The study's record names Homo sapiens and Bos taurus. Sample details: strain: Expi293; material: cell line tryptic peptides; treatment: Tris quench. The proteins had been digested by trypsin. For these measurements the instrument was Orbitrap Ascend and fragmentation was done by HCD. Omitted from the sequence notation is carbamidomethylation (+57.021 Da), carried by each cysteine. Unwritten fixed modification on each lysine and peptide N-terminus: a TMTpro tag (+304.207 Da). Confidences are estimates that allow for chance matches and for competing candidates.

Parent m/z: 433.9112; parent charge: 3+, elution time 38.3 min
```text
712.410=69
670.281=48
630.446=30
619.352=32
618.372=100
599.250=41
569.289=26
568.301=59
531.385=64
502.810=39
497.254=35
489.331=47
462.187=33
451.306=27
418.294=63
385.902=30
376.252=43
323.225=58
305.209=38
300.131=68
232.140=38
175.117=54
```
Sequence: LIVAHDDGR
Confidence in the match: near certain, 99%
Formula: C50[13C]7H95N15[15N]2O17 | Mass error: -11.5 ppm | Share of listed intensity explained: 46% | Bonds covered: 7 of 8 | Stretches of unproven order: none
Identified fragments:
| m/z | ion |
|---|---|
| 175.117 | y1 |
| 232.140 | y2 |
| 462.187 | y4 |
| 599.250 | y5 |
| 300.131 | y5^2 |
| 670.281 | y6 |
| 418.294 | b1 |
| 531.385 | b2 |
| 630.446 | b3 |
| 305.209 | tag ion |